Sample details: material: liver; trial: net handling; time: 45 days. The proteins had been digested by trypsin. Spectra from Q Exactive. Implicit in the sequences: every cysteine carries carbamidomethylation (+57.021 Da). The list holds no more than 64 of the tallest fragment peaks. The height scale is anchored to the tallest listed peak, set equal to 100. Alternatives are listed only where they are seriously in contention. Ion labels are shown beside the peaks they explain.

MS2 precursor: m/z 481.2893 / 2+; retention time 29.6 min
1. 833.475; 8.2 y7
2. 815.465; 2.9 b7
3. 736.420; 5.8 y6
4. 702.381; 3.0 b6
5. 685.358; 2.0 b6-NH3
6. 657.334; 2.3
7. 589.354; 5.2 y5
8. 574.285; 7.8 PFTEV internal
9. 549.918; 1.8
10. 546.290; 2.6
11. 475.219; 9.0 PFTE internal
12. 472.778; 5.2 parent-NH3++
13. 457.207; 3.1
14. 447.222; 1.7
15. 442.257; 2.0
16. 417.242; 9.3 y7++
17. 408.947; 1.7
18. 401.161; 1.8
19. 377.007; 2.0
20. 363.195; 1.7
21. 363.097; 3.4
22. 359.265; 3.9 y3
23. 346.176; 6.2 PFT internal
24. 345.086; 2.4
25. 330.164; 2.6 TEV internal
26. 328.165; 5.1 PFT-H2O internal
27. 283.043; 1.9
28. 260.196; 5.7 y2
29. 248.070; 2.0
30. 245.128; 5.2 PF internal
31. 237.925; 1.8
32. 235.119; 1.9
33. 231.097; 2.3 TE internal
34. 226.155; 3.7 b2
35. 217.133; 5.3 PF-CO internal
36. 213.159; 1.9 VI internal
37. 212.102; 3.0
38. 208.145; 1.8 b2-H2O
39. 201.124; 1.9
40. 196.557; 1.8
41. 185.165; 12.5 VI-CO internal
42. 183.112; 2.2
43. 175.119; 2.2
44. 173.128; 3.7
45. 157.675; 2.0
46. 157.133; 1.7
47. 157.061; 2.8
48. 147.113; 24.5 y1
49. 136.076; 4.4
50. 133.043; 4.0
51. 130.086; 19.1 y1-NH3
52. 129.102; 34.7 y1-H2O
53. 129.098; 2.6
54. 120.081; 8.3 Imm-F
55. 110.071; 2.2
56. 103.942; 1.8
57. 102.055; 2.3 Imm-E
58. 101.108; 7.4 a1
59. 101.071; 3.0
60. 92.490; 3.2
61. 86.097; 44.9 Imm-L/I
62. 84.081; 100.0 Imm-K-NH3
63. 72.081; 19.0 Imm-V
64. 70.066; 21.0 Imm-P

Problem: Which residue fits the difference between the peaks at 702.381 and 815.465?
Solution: The gap comes to 113.084. The residue that fits is leucine or isoleucine (L/I), residue mass 113.084.

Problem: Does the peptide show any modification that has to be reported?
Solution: No modification to report.

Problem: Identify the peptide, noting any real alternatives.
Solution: KPFTEVIK
Confidence: 99%